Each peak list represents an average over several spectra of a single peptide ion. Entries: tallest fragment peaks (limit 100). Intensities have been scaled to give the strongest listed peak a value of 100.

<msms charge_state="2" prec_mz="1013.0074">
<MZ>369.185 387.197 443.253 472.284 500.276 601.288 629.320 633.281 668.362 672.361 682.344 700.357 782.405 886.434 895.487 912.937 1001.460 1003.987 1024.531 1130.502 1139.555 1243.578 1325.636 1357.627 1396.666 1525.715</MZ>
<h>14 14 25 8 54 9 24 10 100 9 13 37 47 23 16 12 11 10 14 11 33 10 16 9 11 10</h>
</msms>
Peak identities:
  443.253 y5
  668.362 y8
  782.405 y9
  895.487 y10
  1024.531 y11
  1139.555 y12
  1325.636 y13
  1396.666 y14
  912.937 y17++
  387.197 b3
  500.276 b4
  629.320 b5
  700.357 b6
  886.434 b7
  1001.460 b8
  1130.502 b9
  1243.578 b10
  1357.627 b11
  1525.715 b13
  369.185 b3-H2O
  682.344 b6-H2O
  472.284 a4
  672.361 a6
  1003.987 p-H2O++
Top hit: VTWIEAWDELNPAGPAAGK, very strong
Molecular formula: C93H137N23O28
Theoretical neutral mass: 2024.0003 Da

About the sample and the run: Biological source: Zea mays. Fragmented using CID.